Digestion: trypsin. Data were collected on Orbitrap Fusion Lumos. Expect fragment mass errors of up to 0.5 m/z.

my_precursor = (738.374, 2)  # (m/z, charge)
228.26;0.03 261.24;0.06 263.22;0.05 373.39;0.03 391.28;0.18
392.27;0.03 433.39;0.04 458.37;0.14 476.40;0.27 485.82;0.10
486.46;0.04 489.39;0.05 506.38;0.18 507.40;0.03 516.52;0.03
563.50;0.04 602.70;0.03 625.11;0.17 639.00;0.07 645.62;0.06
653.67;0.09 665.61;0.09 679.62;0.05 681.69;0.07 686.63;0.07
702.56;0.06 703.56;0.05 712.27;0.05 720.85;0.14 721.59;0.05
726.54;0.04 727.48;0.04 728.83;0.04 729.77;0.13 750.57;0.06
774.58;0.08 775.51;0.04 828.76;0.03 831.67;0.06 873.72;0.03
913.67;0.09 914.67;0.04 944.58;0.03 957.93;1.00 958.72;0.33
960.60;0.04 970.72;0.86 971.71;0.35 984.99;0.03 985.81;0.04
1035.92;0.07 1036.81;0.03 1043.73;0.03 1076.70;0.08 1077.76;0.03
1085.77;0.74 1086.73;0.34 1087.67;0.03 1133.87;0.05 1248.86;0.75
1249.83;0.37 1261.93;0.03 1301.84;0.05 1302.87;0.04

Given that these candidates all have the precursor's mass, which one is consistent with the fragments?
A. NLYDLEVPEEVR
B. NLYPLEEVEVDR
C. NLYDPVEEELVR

It is C, NLYDPVEEELVR. In terms of matched b and y ions, the counts are 12 for A, 10 for B and 17 for C.

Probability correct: 99%
Fragment assignments:
b2	228.26
b3-H2O	373.39
b3	391.28
b3 M+1	392.27
y8++	485.82
b4-NH3	489.39
b4	506.38
b4 M+1	507.40
y4	516.52
y10++	625.11
y5	645.62
y11++	681.69
b6	702.56
precursor-H2O++	729.77
y6	774.58
y6 M+1	775.51
b7	831.67
y7	873.72
b8	960.60
y8	970.72
y8 M+1	971.71
y9	1085.77
y9 M+1	1086.73
y10	1248.86
y10 M+1	1249.83
b11	1301.84
b11 M+1	1302.87